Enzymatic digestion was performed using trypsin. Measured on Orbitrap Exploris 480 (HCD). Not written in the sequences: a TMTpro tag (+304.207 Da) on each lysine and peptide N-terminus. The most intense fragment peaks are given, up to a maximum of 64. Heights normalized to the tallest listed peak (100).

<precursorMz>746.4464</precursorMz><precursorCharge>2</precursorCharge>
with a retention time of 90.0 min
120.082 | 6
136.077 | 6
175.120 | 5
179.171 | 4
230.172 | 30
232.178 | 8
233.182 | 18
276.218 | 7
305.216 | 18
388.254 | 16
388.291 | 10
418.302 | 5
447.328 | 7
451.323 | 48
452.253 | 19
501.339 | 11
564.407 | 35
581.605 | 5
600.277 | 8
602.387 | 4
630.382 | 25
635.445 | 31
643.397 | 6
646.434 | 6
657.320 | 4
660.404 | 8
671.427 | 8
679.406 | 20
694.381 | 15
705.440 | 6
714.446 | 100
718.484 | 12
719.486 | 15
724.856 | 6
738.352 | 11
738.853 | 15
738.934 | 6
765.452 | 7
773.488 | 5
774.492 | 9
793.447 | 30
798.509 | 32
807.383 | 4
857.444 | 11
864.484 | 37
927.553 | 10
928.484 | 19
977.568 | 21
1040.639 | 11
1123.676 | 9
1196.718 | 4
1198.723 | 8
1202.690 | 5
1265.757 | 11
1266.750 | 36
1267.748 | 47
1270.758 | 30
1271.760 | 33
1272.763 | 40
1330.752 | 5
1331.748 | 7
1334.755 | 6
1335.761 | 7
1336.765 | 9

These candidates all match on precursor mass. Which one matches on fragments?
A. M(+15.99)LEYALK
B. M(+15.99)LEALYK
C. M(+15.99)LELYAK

It is A, M(+15.99)LEYALK. Tally of matched b and y ions: 10 for A, 6 for B and 6 for C.

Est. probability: 0.99
Ions assigned:
| m/z | ion |
|---|---|
| 136.077 | imm. Y |
| 305.216 | whole tag |
| 451.323 | y1+ |
| 452.253 | b1+ |
| 501.339 | b2-CH4SO+ |
| 564.407 | y2+ |
| 630.382 | b3-CH4SO+ |
| 635.445 | y3+ |
| 694.381 | b3+ |
| 714.446 | precursor-CH4SO++ |
| 793.447 | b4-CH4SO+ |
| 798.509 | y4+ |
| 857.444 | b4+ |
| 864.484 | b5-CH4SO+ |
| 927.553 | y5+ |
| 928.484 | b5+ |
| 977.568 | b6-CH4SO+ |
| 1040.639 | y6+ |